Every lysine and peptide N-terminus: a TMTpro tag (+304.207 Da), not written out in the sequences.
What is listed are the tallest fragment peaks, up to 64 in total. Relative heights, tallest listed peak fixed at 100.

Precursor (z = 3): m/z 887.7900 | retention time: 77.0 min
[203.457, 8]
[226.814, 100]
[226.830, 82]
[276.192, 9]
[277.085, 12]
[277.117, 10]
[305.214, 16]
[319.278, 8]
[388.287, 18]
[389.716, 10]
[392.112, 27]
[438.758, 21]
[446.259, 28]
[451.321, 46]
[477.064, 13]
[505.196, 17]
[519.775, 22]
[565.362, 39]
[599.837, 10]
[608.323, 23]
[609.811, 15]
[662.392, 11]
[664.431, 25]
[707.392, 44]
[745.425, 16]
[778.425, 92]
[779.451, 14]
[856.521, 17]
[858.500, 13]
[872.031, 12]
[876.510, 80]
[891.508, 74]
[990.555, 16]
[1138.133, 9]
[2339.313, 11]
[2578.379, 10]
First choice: ESSVALM[Oxidation]EDLFENPDVNK
Probability: 99%
PTMs: oxidation on M7; Precursor mass error: -0.7 ppm; Explained intensity: 58%; From protein: HD-GYP hydrolase domain containing protein (Bd2325, Q6MKR0); Protein positions: 111-128; Species: Bdellovibrio bacteriovorus; Measured neutral mass: 2660.348 Da; Residues the ladder does not order: E1-S3, M7-E12
Assigned peaks:
ion	m/z
y1	451.32
y2	565.36
y3	664.43
y4	779.45
y5	876.51
y5 2+	438.76
y6	990.56
b3	608.32
b4	707.39
b5	778.43
b6	891.51
y5-H2O	858.50
internal M[Oxidation]E	277.09
internal FE	277.12
internal M[Oxidation]ED	392.11
internal LM[Oxidation]ED	505.20
tag ion	305.21

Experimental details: The specimen is from Bdellovibrio bacteriovorus HD100. Experimental condition: strain: HD100 and K-12 MG1655; material: cell pellet; genotype: wild type; medium: Ca/HEPES buffer. Proteins were subjected to digestion with trypsin. Instrument = Orbitrap Fusion Lumos.